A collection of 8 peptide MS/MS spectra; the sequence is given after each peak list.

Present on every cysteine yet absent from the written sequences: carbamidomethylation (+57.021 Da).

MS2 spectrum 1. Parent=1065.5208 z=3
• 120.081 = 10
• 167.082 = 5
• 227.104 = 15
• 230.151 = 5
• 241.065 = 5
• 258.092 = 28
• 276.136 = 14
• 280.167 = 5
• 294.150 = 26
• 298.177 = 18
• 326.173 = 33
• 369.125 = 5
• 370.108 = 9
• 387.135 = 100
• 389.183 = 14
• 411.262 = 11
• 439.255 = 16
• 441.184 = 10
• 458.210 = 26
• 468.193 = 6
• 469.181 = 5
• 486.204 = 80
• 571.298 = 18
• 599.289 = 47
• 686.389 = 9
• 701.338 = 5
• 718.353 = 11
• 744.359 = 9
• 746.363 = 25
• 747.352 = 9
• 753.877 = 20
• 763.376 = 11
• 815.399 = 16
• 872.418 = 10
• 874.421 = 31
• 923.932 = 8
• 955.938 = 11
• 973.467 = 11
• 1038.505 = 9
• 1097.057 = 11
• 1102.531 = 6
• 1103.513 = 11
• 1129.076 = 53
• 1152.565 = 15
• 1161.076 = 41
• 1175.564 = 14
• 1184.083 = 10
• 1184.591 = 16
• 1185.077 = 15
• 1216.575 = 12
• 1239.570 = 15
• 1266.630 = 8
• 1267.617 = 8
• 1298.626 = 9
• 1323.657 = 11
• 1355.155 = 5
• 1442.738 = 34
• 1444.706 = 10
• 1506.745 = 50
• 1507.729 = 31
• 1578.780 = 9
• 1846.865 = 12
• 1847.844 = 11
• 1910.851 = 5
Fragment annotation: 294.150: y2 +M(+15.99)K, 872.418: y7, 973.467: y8 +T, 1239.570: y10 +HE, 1506.745: y13 +PGI, 753.877: y13²⁺, 1910.851: y17, 955.938: y17²⁺, 1161.076: y21²⁺, 1298.626: y23²⁺ +FQ, 1355.155: y24²⁺ +L, 258.092: b2 +CP, 387.135: b3 +E, 486.204: b4 +V, 599.289: b5 +L, 746.363: b6 +F, 874.421: b7 +Q, 230.151: y2-CH4SO, 1442.738: y13-CH4SO, 1846.865: y17-CH4SO, 1103.513: y20-H2O²⁺, 1152.565: y21-NH3²⁺, 1216.575: y22-NH3²⁺, 1266.630: y23-CH4SO²⁺, 369.125: b3-H2O, 468.193: b4-H2O, 1267.617: b11-NH3, 1323.657: b12-H2O, 1038.505: b19-NH3²⁺, 1102.531: b20-H2O²⁺, 458.210: a4, 571.298: a5, 227.104: internal PE, 276.136: internal FQ, 280.167: internal PSL-H2O, 298.177: internal PSL, 326.173: internal PEV, 411.262: internal PSLI, 439.255: internal PEVL, 120.081: immonium F
Possible identities:
  CPEVLFQPSLIGM(+15.99)EAPGIHETTYNSIM(+15.99)K (0.90)
Precursor mass error: +8.5 ppm; Backbone bonds with an ion: 12 of 27; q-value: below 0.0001; Source protein: Actin-7 (ACT7, P53492); Taxon: Arabidopsis thaliana; Neutral mass: 3193.541 Da

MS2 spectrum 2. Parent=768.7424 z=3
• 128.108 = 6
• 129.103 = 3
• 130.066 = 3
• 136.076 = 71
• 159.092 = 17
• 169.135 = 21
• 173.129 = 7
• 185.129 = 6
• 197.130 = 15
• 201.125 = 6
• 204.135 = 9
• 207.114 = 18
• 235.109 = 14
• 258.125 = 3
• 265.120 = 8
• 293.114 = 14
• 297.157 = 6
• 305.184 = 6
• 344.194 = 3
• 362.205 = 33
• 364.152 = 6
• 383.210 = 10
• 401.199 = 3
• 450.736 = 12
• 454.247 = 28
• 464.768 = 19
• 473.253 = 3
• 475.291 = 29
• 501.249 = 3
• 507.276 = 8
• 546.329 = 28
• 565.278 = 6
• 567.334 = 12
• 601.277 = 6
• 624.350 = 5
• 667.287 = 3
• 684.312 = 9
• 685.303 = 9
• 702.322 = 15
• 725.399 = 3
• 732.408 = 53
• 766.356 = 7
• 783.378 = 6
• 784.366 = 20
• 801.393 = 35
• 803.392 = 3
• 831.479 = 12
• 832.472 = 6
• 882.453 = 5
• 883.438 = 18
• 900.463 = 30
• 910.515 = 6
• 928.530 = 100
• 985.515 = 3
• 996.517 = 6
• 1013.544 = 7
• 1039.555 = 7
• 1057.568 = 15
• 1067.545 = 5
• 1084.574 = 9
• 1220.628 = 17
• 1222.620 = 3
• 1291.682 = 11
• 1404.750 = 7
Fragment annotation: 204.135: y2 +GK, 305.184: y3 +T, 362.205: y4 +G, 475.291: y5 +I, 546.329: y6 +A, 732.408: y7 +W, 831.479: y8 +V, 928.530: y9 +P, 464.768: y9²⁺, 1057.568: y10 +E, 1220.628: y11 +Y, 1291.682: y12 +A, 1404.750: y13 +I, 201.125: b2 +VT, 501.249: b4 +NW, 702.322: b6 +SN, 801.393: b7 +V, 900.463: b8 +V, 1013.544: b9 +I, 1084.574: b10 +A, 129.103: y1-H2O, 344.194: y4-H2O, 910.515: y9-H2O, 1039.555: y10-H2O, 297.157: b3-H2O, 684.312: b6-H2O, 685.303: b6-NH3, 783.378: b7-H2O, 784.366: b7-NH3, 882.453: b8-H2O, 883.438: b8-NH3, 996.517: b9-NH3, 1067.545: b10-NH3, 173.129: a2, 473.253: a4, 169.135: internal PV-CO, 185.129: internal IA, 197.130: internal PV, 207.114: internal AY-CO, 235.109: internal AY, 258.125: internal WA, 265.120: internal YE-CO, 293.114: internal YE, 364.152: internal AYE, 383.210: internal PVW, 454.247: internal PVWA, 567.334: internal PVWAI, 624.350: internal PVWAIG, 136.076: immonium Y, 159.092: immonium W
Possible identities:
  VTNWSNVVIAYEPVWAIGTGK (0.99)
Precursor mass error: +4.5 ppm; Backbone bonds with an ion: 16 of 20; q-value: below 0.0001; Source protein: Triosephosphate isomerase, cytosolic (CTIMC, P48491); Taxon: Arabidopsis thaliana; Neutral mass: 2303.205 Da

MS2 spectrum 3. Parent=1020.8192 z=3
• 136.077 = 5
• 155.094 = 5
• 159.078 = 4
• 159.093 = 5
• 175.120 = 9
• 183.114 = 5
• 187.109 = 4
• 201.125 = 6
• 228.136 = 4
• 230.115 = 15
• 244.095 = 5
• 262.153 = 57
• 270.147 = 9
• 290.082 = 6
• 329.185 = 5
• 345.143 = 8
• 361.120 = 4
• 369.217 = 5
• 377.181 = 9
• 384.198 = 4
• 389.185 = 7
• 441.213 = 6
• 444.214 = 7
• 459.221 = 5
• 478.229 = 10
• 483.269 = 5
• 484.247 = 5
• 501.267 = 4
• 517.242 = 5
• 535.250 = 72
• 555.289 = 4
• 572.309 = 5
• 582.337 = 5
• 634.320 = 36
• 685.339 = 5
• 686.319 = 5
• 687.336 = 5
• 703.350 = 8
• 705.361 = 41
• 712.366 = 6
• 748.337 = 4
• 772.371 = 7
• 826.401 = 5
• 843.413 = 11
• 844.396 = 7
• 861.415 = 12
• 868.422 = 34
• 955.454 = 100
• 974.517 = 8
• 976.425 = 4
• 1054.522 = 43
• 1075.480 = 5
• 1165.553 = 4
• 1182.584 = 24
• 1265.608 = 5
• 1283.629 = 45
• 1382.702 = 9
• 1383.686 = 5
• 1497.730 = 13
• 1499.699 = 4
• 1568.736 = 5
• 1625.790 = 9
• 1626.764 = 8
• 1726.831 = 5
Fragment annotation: 175.120: y1 +R, 262.153: y2 +S, 377.181: y3 +D, 478.229: y4 +T, 535.250: y5 +G, 634.320: y6 +V, 705.361: y7 +A, 868.422: y8 +Y, 955.454: y9 +S, 1054.522: y10 +V, 1182.584: y11 +Q, 1283.629: y12 +T, 1382.702: y13 +V, 1497.730: y14 +D, 1625.790: y16 +GA, 1726.831: y17 +T, 201.125: b2 +IS, 501.267: b5 +SVN, 572.309: b6 +A, 703.350: b7 +M, 861.415: b9 +SA, 517.242: y5-H2O, 1165.553: y11-NH3, 183.114: b2-H2O, 270.147: b3-H2O, 369.217: b4-H2O, 484.247: b5-NH3, 685.339: b7-H2O, 686.319: b7-NH3, 772.371: b8-H2O, 843.413: b9-H2O, 844.396: b9-NH3, 159.078: internal SA, 187.109: internal SV, 228.136: internal QV, 230.115: internal TQ, 244.095: internal GAD, 290.082: internal CE, 329.185: internal VTQ, 345.143: internal TGAD, 361.120: internal CEA, 444.214: internal DVTQ, 136.077: immonium Y
Possible identities:
  ISSVNAMSALCEATGADVTQVSYAVGTDSR (0.99)
Precursor mass error: +5.9 ppm; Backbone bonds with an ion: 21 of 29; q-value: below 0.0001; Neutral mass: 3059.436 Da

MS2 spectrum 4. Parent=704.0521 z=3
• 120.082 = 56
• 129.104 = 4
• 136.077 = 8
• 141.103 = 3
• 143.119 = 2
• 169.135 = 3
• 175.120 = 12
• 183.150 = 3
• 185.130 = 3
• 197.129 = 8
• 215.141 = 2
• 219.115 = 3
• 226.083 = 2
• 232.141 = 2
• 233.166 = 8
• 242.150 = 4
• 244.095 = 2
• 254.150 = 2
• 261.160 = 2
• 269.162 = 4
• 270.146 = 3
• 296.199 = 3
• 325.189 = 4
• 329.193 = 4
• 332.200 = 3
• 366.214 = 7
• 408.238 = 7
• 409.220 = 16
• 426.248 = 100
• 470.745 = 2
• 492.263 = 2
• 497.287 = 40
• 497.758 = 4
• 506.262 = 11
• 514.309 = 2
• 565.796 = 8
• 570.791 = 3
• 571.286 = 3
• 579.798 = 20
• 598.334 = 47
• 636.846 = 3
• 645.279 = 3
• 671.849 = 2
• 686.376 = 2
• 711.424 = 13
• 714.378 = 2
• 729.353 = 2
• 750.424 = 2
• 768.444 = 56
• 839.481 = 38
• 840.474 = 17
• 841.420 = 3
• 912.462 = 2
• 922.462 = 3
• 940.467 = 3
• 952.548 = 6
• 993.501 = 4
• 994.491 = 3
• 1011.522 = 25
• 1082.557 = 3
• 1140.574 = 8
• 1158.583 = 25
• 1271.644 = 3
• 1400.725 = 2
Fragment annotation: 175.120: y1 +R, 232.141: y2 +G, 329.193: y3 +P, 426.248: y4 +P, 497.287: y5 +A, 598.334: y6 +T, 711.424: y7 +L, 768.444: y8 +G, 839.481: y9 +A, 952.548: y10 +I, 244.095: b2 +EN, 645.279: b6, 841.420: b8 +PV, 940.467: b9 +V, 470.745: b9²⁺, 1011.522: b10 +A, 506.262: b10²⁺, 1158.583: b11 +F, 579.798: b11²⁺, 1271.644: b12 +I, 671.849: b13²⁺ +A, 408.238: y4-H2O, 409.220: y4-NH3, 750.424: y8-H2O, 226.083: b2-H2O, 922.462: b9-H2O, 993.501: b10-H2O, 994.491: b10-NH3, 497.758: b10-NH3²⁺, 1140.574: b11-H2O, 570.791: b11-H2O²⁺, 571.286: b11-NH3²⁺, 169.135: internal PV-CO, 185.130: internal IA, 197.129: internal PV, 215.141: internal LT, 219.115: internal AF, 233.166: internal FI-CO, 242.150: internal IAG, 261.160: internal FI, 270.146: internal TAP, 296.199: internal PVV, 332.200: internal AFI, 514.309: internal PVVAF, 120.082: immonium F
Possible identities:
  ENGTDKPVVAFIAGLTAPPGR (0.99)
Precursor mass error: +6.0 ppm; Backbone bonds with an ion: 15 of 20; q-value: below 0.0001; Neutral mass: 2109.134 Da

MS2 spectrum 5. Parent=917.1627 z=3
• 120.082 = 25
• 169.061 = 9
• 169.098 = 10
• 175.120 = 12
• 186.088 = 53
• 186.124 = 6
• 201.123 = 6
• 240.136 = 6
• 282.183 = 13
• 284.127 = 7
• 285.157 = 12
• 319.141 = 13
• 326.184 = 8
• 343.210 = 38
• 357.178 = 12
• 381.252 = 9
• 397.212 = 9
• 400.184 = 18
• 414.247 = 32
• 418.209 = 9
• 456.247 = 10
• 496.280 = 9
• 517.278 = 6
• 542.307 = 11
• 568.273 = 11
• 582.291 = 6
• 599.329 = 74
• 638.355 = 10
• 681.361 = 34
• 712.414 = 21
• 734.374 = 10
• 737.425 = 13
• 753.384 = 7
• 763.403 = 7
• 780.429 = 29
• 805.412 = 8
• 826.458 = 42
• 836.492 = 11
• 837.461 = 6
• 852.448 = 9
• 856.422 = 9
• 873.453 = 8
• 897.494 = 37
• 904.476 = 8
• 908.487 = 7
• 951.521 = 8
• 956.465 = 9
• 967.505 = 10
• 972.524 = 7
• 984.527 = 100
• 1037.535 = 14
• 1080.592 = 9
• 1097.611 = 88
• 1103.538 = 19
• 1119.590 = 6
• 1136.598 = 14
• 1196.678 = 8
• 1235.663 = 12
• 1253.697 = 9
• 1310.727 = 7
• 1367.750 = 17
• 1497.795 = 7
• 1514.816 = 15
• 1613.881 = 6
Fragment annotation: 175.120: y1 +R, 343.210: y3 +PA, 414.247: y4 +A, 542.307: y5 +Q, 599.329: y6 +G, 712.414: y7 +L, 826.458: y8 +N, 897.494: y9 +A, 984.527: y10 +S, 1097.611: y11 +L, 1196.678: y12 +V, 1310.727: y13 +N, 1367.750: y14 +G, 1514.816: y15 +F, 1613.881: y16 +V, 186.088: b2 +AN, 285.157: b3 +V, 400.184: b4 +D, 568.273: b6 +PA, 681.361: b7 +L, 780.429: b8 +V, 908.487: b9 +Q, 1037.535: b10 +E, 1136.598: b11 +V, 1235.663: b12 +V, 326.184: y3-NH3, 967.505: y10-NH3, 1080.592: y11-NH3, 1497.795: y15-NH3, 169.061: b2-NH3, 763.403: b8-NH3, 169.098: internal PA, 201.123: internal LS, 240.136: internal APA, 282.183: internal PAL, 284.127: internal DPA, 319.141: internal FGN, 357.178: internal VQE, 381.252: internal PALV, 397.212: internal DPAL, 418.209: internal VFGN, 456.247: internal VQEV, 638.355: internal PALVQE, 120.082: immonium F
Possible identities:
  ANVDPALVQEVVFGNVLSANLGQAPAR (0.99)
Precursor mass error: +3.8 ppm; Backbone bonds with an ion: 23 of 26; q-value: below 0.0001; Neutral mass: 2748.466 Da

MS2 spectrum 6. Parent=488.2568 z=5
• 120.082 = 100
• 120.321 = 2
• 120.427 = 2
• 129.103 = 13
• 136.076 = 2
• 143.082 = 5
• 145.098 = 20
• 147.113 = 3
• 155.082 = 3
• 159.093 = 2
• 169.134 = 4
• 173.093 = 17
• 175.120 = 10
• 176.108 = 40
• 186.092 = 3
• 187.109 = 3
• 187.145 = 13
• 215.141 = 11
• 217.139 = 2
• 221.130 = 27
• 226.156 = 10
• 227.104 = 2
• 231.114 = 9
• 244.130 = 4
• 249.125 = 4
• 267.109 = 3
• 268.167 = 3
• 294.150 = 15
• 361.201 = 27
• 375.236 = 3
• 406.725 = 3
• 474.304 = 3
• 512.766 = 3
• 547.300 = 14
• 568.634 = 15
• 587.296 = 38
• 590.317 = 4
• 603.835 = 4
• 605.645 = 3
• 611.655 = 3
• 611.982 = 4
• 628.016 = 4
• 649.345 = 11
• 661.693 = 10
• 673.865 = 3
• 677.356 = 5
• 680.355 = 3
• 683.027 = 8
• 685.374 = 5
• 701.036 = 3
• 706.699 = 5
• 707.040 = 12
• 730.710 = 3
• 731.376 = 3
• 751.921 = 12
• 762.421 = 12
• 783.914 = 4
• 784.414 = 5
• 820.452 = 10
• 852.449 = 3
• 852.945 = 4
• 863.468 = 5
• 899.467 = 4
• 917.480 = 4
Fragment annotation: 175.120: y1 +R, 361.201: y2 +W, 587.296: y4 +PE, 294.150: y4²⁺, 406.725: y6²⁺ +PK, 899.467: y7 +S, 603.835: y10²⁺ +PPI, 783.914: y13²⁺ +GM(+15.99)R, 852.449: y14²⁺ +H, 568.634: y14³⁺, 611.655: y15³⁺ +E, 649.345: y16³⁺ +L, 683.027: y17³⁺ +T, 706.699: y18³⁺ +A, 249.125: b2 +FT, 751.921: y13-CH4SO²⁺, 820.452: y14-CH4SO²⁺, 231.114: b2-H2O, 852.945: b16-H2O²⁺, 917.480: b17-NH3²⁺, 221.130: a2, 143.082: internal AA, 145.098: internal TA-CO, 155.082: internal TA-H2O, 173.093: internal TA, 187.145: internal TL-CO, 215.141: internal TL, 226.156: internal PK, 227.104: internal PE, 244.130: internal TAA, 267.109: internal EH, 120.082: immonium F, 159.093: immonium W, 784.414: y13²⁺ iso1
Possible identities:
  FTAATLEHGM(+15.99)RPPISPKPEWR (0.99)
Precursor mass error: +4.3 ppm; Backbone bonds with an ion: 13 of 20; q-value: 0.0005; Neutral mass: 2436.248 Da

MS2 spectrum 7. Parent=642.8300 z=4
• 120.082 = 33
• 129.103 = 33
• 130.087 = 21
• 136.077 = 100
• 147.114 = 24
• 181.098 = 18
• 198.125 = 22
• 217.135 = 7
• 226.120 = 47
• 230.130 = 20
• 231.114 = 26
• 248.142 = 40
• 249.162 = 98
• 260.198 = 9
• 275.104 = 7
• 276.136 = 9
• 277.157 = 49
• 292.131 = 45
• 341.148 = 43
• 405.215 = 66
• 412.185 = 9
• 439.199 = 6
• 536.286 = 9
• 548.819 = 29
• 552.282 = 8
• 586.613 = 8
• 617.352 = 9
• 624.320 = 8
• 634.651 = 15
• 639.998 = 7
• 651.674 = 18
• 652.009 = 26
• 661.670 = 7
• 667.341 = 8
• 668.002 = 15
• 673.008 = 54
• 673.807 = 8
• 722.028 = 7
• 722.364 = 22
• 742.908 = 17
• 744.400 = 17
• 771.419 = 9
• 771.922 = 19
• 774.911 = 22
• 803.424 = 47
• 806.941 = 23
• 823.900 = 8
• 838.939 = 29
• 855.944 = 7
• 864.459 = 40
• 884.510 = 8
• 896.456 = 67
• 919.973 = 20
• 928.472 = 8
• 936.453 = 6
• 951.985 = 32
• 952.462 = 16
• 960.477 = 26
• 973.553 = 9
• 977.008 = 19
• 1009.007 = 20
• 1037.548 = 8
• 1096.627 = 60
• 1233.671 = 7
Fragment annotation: 147.114: y1 +K, 260.198: y2 +I, 744.400: y6, 1096.627: y9 +PVR, 548.819: y9²⁺, 1233.671: y10 +H, 617.352: y10²⁺, 774.911: y13²⁺ +PM(+15.99)A, 803.424: y14²⁺ +G, 838.939: y15²⁺ +A, 896.456: y16²⁺ +D, 960.477: y17²⁺ +Q, 1009.007: y18²⁺ +P, 673.008: y18³⁺, 722.028: y19³⁺ +F, 277.157: b2 +IY, 405.215: b3 +Q, 552.282: b4 +F, 129.103: y1-H2O, 130.087: y1-NH3, 742.908: y13-CH4SO²⁺, 771.419: y14-CH4SO²⁺, 806.941: y15-CH4SO²⁺, 864.459: y16-CH4SO²⁺, 951.985: y17-NH3²⁺, 977.008: y18-CH4SO²⁺, 952.462: b17-H2O²⁺, 249.162: a2, 198.125: internal PQ-CO, 226.120: internal PQ, 248.142: internal QF-CO, 276.136: internal QF, 292.131: internal YQ, 341.148: internal PQD, 412.185: internal PQDA, 439.199: internal YQF, 120.082: immonium F, 136.077: immonium Y
Possible identities:
  IYQFPQDAGPM(+15.99)AHPVRPHSYIK (0.99)
Precursor mass error: +6.4 ppm; Backbone bonds with an ion: 13 of 21; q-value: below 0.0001; Neutral mass: 2567.291 Da

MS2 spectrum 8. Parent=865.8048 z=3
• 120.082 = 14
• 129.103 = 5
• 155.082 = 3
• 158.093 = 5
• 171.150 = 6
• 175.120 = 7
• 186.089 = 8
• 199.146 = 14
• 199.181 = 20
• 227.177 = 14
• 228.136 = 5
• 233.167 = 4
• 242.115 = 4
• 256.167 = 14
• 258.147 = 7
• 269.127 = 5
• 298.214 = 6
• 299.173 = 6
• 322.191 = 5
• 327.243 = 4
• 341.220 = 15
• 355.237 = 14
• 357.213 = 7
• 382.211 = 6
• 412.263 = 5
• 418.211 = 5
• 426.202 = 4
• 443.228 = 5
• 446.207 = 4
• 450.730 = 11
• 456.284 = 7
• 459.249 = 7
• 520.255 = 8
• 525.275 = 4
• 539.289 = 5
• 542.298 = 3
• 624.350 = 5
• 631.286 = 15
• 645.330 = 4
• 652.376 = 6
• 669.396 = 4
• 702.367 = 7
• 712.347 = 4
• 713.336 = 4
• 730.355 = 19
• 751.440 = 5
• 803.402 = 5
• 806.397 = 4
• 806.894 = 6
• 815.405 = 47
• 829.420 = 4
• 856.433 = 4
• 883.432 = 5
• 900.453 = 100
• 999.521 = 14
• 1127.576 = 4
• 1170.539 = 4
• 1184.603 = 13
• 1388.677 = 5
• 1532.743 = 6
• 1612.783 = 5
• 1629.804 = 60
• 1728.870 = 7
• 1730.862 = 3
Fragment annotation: 175.120: y1 +R, 322.191: y2 +F, 459.249: y3 +H, 645.330: y4 +W, 803.402: y6 +GT, 900.453: y7 +P, 450.730: y7²⁺, 999.521: y8 +V, 1127.576: y9 +Q, 1184.603: y10 +G, 1532.743: y14, 1629.804: y15 +P, 815.405: y15²⁺, 1728.870: y16 +V, 227.177: b2 +LL, 341.220: b3 +N, 669.396: b7, 158.093: y1-NH3, 883.432: y7-NH3, 1612.783: y15-NH3, 806.397: y15-H2O²⁺, 806.894: y15-NH3²⁺, 856.433: y16-NH3²⁺, 652.376: b7-NH3, 751.440: b8-NH3, 199.181: a2, 155.082: internal PG, 171.150: internal VV-CO, 186.089: internal NA, 199.146: internal VV, 228.136: internal LN, 242.115: internal PGS, 256.167: internal GVV, 258.147: internal TGV, 298.214: internal VVV, 299.173: internal LNA, 355.237: internal GVVV, 357.213: internal TGVV, 382.211: internal GQVP, 446.207: internal PGSGF, 120.082: immonium F
Possible identities:
  LLNATGVVVVPGSGFGQVPGTWHFR (0.99)
Precursor mass error: +6.5 ppm; Backbone bonds with an ion: 15 of 24; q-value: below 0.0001; Neutral mass: 2594.393 Da

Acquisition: Species sampled: Arabidopsis thaliana. The proteins had been digested by trypsin. Instrument: Q Exactive.